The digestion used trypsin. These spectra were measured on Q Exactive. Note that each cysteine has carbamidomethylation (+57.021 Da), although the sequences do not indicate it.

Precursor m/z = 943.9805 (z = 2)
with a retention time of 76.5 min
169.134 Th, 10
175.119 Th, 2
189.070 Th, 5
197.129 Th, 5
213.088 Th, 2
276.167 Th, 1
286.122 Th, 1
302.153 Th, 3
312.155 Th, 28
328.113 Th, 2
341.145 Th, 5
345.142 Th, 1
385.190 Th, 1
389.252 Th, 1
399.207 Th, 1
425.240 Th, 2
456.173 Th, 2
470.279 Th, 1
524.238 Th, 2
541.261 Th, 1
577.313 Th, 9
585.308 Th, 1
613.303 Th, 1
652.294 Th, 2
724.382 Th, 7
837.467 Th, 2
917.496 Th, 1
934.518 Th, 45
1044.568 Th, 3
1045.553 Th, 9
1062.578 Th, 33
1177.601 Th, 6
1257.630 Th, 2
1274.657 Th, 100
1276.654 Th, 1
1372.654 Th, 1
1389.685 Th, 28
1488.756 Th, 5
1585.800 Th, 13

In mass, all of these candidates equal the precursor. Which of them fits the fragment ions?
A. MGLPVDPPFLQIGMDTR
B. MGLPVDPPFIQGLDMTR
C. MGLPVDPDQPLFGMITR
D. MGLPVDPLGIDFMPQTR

C, peptide MGLPVDPDQPLFGMITR.

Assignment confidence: very strong
What each peak is:
169.134 int(PV-CO)
175.119 y1
189.070 b2
197.129 int(PV)
213.088 int(DP)
276.167 y2
302.153 b3
312.155 int(PVD)
328.113 int(DPD)
341.145 int(PDQ)
389.252 y3
399.207 b4
425.240 int(LPVD)
456.173 int(DPDQ)
524.238 int(PVDPD)
577.313 y5
585.308 a6
613.303 b6
652.294 int(PVDPDQ)
724.382 y6
837.467 y7
917.496 y8-NH3
934.518 y8
1044.568 y9-H2O
1045.553 y9-NH3
1062.578 y9
1177.601 y10
1257.630 y11-NH3
1274.657 y11
1372.654 y12-NH3
1389.685 y12
1488.756 y13
1585.800 y14